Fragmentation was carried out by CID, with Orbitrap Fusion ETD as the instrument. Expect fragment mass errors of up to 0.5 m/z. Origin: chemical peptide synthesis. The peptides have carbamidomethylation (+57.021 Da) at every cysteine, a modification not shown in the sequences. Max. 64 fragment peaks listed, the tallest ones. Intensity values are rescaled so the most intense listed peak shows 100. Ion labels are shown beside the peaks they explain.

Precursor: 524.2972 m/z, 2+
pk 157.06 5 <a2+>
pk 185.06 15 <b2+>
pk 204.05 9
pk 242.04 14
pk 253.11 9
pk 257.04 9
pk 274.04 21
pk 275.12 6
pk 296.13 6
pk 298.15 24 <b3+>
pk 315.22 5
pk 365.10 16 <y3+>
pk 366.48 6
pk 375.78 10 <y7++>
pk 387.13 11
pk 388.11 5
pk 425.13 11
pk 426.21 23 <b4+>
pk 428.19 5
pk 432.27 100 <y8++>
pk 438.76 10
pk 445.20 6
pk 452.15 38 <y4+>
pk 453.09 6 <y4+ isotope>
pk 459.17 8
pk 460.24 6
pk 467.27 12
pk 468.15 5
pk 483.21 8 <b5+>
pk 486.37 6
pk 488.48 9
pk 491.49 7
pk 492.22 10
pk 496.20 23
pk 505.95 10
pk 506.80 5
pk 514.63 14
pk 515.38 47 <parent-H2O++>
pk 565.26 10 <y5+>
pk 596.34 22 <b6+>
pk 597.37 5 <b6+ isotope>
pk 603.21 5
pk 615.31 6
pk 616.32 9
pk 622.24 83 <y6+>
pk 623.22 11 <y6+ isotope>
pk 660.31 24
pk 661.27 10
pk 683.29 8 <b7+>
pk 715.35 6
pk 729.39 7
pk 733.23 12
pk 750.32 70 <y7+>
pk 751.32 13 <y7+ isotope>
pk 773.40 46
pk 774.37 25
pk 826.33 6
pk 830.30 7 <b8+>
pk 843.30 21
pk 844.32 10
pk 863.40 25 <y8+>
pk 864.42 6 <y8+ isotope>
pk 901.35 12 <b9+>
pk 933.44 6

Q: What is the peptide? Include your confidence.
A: ALIQGLSM[Oxidation]AK
Confidence: confident
Other contenders: none